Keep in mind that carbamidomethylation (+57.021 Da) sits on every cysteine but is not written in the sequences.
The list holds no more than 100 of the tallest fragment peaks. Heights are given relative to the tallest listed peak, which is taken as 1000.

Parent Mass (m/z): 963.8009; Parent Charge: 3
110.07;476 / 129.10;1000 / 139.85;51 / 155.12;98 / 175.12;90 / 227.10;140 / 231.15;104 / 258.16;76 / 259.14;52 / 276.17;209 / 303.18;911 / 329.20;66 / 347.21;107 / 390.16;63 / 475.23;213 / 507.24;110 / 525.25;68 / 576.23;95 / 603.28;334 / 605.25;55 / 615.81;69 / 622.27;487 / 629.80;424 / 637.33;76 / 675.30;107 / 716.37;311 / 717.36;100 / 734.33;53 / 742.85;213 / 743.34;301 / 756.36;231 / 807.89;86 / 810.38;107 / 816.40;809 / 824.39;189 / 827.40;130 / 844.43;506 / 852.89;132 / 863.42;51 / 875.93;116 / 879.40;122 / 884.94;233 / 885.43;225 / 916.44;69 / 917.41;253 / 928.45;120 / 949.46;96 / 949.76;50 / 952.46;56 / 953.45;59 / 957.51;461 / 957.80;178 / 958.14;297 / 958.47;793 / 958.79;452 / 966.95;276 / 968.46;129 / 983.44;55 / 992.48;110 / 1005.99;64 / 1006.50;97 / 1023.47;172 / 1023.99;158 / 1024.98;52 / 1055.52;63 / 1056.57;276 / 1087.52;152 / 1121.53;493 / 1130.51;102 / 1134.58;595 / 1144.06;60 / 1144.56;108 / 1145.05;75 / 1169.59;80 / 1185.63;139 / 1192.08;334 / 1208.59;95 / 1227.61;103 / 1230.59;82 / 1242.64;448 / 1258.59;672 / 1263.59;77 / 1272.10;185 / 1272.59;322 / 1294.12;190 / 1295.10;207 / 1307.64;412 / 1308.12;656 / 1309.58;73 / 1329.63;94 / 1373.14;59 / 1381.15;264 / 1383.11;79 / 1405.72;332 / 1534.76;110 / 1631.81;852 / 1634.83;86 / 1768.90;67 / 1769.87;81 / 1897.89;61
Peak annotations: 175.12 is y1 | 303.18 is y2 | 475.23 is y4 | 603.28 is y5 | 716.37 is y6 | 844.43 is y7 | 957.51 is y8 | 1056.57 is y9 | 1185.63 is y10 | 1242.64 is y11 | 1405.72 is y12 | 1534.76 is y13 | 1631.81 is y14 | 816.40 is y14++ | 884.94 is y15++ | 1897.89 is y16 | 949.46 is y16++ | 1005.99 is y17++ | 1055.52 is y18++ | 1134.58 is y20++ | 1192.08 is y21++ | 1272.10 is y22++ | 1381.15 is y24++ | 276.17 is b2 | 347.21 is b3 | 507.24 is b4 | 622.27 is b5 | 879.40 is b8 | 992.48 is b9 | 1121.53 is b10 | 1258.59 is b11 | 629.80 is b11++ | 742.85 is b13++ | 824.39 is b14++ | 852.89 is b15++ | 917.41 is b16++ | 966.95 is b17++ | 1023.47 is b18++ | 1087.52 is b19++ | 1144.06 is b20++ | 1294.12 is b23++ | 827.40 is y7-NH3 | 807.89 is y14-NH3++ | 875.93 is y15-H2O++ | 1263.59 is y22-NH3++ | 258.16 is b2-H2O | 259.14 is b2-NH3 | 329.20 is b3-H2O | 734.33 is b13-NH3++ | 1227.61 is b22-H2O++ | 1230.59 is a11 | 957.80 is precursor-H2O+++ | 227.10 is internal-PE | 390.16 is internal-PEY | 576.23 is internal-PEYGE | 675.30 is internal-PEYGEV | 110.07 is imm(H) | 743.34 is b13++ M+1 | 1006.50 is y17++ M+1 | 1144.56 is b20++ M+1
First choice: KFACN[Deamidated]GTVIEHPEYGEVIQLQGDQR, confident, 99%
PTMs: deamidation on N5; Molecular formula: C125H193N35O42S; Calculated mass: 2888.3763 Da; Explained intensity: 67%; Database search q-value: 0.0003; Precursor neutral mass: 2888.381 Da; Order not shown by the fragments: G6-T7, G22-D23

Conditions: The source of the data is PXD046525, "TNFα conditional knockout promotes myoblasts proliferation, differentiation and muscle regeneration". Biological source: Mus musculus. For digestion, trypsin was used. Run on Orbitrap Exploris 480, fragmented with HCD.